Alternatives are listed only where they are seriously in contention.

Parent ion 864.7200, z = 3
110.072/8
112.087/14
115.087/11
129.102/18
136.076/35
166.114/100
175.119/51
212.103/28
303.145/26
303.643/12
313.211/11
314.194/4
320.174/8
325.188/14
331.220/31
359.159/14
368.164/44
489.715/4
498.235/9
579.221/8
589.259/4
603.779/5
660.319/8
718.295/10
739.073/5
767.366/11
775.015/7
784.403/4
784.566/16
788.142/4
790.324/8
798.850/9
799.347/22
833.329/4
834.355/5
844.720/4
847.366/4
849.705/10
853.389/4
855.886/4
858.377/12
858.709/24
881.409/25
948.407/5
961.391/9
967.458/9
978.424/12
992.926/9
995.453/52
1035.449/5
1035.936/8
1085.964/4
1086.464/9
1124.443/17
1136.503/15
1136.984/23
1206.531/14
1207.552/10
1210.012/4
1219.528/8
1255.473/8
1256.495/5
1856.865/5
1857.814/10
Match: YRTTSSANNPNLMYQDEC(cam)DRR picked at isotope +1
Confidence in the match: 90%
Formula: C104H163N35O39S2; Theoretical neutral mass: 2590.1289 Da; Explained intensity: 80%; Bond coverage: 14 of 20; Observed mass: 2591.138 Da (M+1 peak); Order taken from the database: Y1-R2, P10-N11, M13-Y14, Q15-D16, C18-D19
Assignments: 112.087 = immonium R-NH3, 136.076 = immonium Y, 166.114 = y2++, 175.119 = y1, 212.103 = internal NP, 303.145 = b2-NH3, 303.643 = y4++, 313.211 = y2-H2O, 314.194 = y2-NH3, 320.174 = b2, 325.188 = internal PNL, 331.220 = y2, 359.159 = y5-H2O++, 368.164 = y5++, 489.715 = y7++, 498.235 = b9++, 589.259 = y4-NH3, 603.779 = b11++, 660.319 = b12++, 718.295 = y5-NH3, 767.366 = b7, 790.324 = y12-NH3++, 798.850 = y12++, 799.347 = y12++ M+1, 833.329 = y6-NH3, 847.366 = y13-NH3++, 855.886 = y13++, 858.377 = parent-H2O+++, 858.709 = parent-NH3+++, 881.409 = b8, 948.407 = y15++, 961.391 = y7-NH3, 967.458 = a9, 978.424 = y7, 995.453 = b9, 1035.449 = y17++, 1085.964 = y18++, 1086.464 = y18++ M+1, 1124.443 = y8-NH3, 1136.503 = y19++, 1206.531 = b11, 1255.473 = y9-NH3

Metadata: Organism of origin: Homo sapiens. Proteolysis was carried out with trypsin. Ion dissociation was performed by HCD.